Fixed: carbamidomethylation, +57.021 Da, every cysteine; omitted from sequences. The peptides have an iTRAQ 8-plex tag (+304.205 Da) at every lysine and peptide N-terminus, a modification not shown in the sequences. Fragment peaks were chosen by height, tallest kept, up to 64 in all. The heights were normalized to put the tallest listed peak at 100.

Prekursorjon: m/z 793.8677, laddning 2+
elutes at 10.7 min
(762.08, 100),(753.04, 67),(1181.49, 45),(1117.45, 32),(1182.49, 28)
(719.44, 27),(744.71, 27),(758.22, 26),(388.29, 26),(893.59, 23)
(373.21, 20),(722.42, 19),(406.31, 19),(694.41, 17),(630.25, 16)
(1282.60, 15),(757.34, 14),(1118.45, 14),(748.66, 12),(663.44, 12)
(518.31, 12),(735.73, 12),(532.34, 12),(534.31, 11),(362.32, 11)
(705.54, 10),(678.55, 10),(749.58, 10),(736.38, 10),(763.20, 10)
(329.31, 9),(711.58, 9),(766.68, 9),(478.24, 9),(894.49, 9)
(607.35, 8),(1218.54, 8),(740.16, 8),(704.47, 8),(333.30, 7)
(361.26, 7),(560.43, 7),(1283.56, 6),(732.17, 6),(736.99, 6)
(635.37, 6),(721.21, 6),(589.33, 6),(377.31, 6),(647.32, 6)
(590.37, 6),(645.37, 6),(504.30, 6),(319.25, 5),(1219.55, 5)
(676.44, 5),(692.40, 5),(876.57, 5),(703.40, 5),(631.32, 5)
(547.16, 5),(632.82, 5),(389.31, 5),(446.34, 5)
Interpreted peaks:
| m/z | ion |
|---|---|
| 361.26 | y3 +EGR |
| 547.16 | y5 +GE |
| 694.41 | y6 +M[Oxidation] |
| 1181.49 | y11 |
| 406.31 | b1 +T |
| 893.59 | b6 |
| 676.44 | y6-H2O |
| 663.44 | a4 |
| 894.49 | b6 M+1 |
| 1182.49 | y11 M+1 |
Ranked matches:
1) TPSTSDM[Oxidation]GEEGR (probable)
PTMs: oxidation on M7; Error: +0.7 ppm; Intensity explained: 19%; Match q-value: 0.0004; Precursor neutral mass: 1585.721 Da

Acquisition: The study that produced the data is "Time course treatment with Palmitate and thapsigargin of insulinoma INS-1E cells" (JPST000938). Sample: Rattus rattus. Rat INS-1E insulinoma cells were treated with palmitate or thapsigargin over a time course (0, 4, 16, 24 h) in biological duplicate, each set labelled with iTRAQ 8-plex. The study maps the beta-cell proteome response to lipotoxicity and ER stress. Sample conditions: material: INS-1E insulinoma cells; strain: INS-1E. Enzymatic digestion was performed using trypsin. Precursors were fragmented using CID; instrument: LTQ Orbitrap Velos. The fragment scans are low resolution (about ±0.5 m/z).